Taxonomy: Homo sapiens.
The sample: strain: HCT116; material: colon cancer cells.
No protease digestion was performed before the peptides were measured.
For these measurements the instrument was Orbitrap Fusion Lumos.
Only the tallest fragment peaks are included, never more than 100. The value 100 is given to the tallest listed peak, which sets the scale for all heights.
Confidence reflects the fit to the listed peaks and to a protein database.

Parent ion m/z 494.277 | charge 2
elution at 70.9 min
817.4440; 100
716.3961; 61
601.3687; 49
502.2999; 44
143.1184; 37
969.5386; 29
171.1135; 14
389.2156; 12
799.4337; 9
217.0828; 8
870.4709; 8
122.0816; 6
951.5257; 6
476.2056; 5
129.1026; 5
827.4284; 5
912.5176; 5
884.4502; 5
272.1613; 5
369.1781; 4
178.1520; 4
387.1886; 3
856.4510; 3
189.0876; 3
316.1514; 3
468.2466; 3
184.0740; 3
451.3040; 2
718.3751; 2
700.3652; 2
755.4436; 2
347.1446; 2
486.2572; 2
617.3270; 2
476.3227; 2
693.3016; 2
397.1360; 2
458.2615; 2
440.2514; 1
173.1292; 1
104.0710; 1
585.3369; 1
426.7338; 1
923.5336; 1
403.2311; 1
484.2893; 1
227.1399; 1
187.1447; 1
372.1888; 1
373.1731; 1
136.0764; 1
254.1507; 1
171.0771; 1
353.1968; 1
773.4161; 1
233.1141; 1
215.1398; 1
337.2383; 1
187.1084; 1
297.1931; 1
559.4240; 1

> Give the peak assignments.
817.4440 = y7, 716.3961 = y6, 601.3687 = y5, 502.2999 = y4, 143.1184 = a2, 171.1135 = b2, 389.2156 = y3, 799.4337 = y7-H2O, 217.0828 = internal-TD, 870.4709 = b8, 912.5176 = y8-H2O, 272.1613 = b3, 369.1781 = b4-H2O, 387.1886 = b4, 189.0876 = internal-TD-CO, 316.1514 = internal-TDV, 468.2466 = b5-H2O, 755.4436 = b7, 486.2572 = b5, 458.2615 = a5, 426.7338 = b8-H2O^2, 484.2893 = y4-H2O, 187.1447 = internal-LT-CO, 372.1888 = y3-NH3, 254.1507 = b3-H2O, 233.1141 = y2, 215.1398 = internal-LT

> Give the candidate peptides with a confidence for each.
GLTDVIRDV (99%)

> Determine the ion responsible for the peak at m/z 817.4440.
m/z 817.4440: y7, the last 7 residues (TDVIRDV), charge 1+.

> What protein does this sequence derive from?
F-box/LRR-repeat protein 18 (FBXL18, Q96ME1), residues 686 to 694.

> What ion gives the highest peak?
Peak m/z 817.4440 -> y7: the last 7 residues (TDVIRDV), charge 1+.